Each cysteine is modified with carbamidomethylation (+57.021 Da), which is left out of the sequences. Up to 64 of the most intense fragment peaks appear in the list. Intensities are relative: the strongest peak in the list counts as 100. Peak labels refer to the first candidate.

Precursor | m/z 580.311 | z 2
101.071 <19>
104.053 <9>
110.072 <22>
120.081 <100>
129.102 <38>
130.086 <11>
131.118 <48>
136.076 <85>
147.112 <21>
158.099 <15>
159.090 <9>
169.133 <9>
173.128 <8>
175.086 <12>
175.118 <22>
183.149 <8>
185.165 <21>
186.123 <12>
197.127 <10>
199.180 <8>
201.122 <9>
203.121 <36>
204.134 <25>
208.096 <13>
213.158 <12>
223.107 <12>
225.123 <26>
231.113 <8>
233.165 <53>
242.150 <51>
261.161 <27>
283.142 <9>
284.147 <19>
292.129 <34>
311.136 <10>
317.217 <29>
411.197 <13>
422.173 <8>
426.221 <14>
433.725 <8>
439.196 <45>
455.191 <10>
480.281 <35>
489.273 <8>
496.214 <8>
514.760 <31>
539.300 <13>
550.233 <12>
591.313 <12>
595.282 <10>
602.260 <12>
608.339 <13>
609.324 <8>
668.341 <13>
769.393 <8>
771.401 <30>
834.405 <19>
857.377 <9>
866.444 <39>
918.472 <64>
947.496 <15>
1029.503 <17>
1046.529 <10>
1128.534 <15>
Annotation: {"y1": 147.112, "y2": 204.134, "y3": 317.217, "y4": 480.281, "y5": 608.339, "y6": 771.401, "y7": 918.472, "y8": 1046.529, "b2": 242.150, "y1-H2O": 129.102, "y1-NH3": 130.086, "y2-H2O": 186.123, "y5-NH3": 591.313, "y8-NH3": 1029.503, "b2-NH3": 225.123, "internal-QFY": 439.196, "internal-YQY": 455.191, "internal-FYQY": 602.260, "immonium Q": 101.071, "immonium F": 120.081, "immonium Y": 136.076}
Best match: IQFYQYLGK
P(correct): 0.99
Elemental formula: C57H82N12O14; Calculated mass: 1158.6073 Da; Explained intensity: 49%; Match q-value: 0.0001; Protein: Tyrosine-protein kinase STYK1 (Styk1, Q6J9G1); Organism: Mus musculus; Observed mass: 1158.607 Da; Order not fixed by the main ion series: none

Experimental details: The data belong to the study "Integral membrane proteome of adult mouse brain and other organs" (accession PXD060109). The material is from Mus musculus. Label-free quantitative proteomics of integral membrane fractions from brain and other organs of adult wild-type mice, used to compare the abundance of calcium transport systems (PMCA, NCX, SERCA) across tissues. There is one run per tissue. The peptides result from digestion with trypsin.